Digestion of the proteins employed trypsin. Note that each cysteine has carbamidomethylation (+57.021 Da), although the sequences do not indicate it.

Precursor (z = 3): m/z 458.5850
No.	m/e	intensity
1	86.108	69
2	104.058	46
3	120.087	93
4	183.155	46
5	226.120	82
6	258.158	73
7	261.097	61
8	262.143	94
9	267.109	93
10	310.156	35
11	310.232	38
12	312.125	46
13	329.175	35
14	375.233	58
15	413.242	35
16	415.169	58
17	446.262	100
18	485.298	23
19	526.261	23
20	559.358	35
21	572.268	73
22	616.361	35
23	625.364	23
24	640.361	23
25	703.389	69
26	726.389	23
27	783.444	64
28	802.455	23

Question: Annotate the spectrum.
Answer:
262.143  y2 +DK
375.233  y3 +L
446.262  y4 +A
559.358  y5 +I
616.361  y6 +G
703.389  y7 +S
802.455  y8 +V
261.097  b2 +ME
572.268  b5 +TPI
413.242  int IALD

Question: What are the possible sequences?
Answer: METPIVSGIALDK (0.99)